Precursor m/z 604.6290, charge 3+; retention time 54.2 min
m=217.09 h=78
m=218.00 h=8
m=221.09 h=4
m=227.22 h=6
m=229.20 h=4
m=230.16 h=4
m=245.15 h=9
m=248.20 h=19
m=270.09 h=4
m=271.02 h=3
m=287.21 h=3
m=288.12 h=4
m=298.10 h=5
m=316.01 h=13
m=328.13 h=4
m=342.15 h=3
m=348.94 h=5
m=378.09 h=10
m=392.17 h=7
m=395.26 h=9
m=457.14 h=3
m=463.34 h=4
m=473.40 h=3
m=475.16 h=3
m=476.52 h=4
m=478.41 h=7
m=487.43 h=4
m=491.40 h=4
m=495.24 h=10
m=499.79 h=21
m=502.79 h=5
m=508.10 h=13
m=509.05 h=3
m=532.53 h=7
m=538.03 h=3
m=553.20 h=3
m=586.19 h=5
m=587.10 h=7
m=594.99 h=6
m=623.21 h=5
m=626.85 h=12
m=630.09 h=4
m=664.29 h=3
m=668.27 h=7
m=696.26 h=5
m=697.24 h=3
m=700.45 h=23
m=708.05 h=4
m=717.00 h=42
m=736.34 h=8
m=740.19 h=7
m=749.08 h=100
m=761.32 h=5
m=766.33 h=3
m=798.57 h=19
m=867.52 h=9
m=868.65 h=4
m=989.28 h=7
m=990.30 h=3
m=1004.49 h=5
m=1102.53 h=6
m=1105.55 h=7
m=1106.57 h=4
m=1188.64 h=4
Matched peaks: 217.09 -> b2, 230.16 -> y2-H2O, 248.20 -> y2, 288.12 -> a3, 298.10 -> b3-H2O, 316.01 -> b3, 378.09 -> y3-NH3, 395.26 -> y3, 473.40 -> b8^2+, 499.79 -> y12^3+, 502.79 -> y8^2+, 508.10 -> y4, 509.05 -> y4 isotope, 623.21 -> y5, 626.85 -> y10^2+, 700.45 -> y11^2+ or b12-H2O^2+, 736.34 -> y6, 749.08 -> y12^2+, 798.57 -> y13^2+, 867.52 -> y7, 868.65 -> y7 isotope, 1004.49 -> y8, 1105.55 -> y9, 1106.57 -> y9 isotope
Assignment: TDVPFM(+15.99)THMLDLFTK
Confidence in the match: 99%
Other candidates: none found
Elemental formula: C82H126N18O24S2
Share of listed intensity explained: 62%
Bonds covered: 11 of 14
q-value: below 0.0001
Protein's organism: Bacillus subtilis

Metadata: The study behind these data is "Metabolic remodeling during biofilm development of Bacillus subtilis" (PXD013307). Organism(s): Bacillus subtilis subsp. subtilis NCIB 3610 = ATCC 6051 = DSM 10. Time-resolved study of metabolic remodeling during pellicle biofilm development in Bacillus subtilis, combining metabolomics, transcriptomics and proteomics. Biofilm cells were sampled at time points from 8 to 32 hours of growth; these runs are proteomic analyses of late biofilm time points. Proteins were cut into peptides with trypsin. The fragmentation method was HCD. Fragment m/z values are accurate only to about 0.5.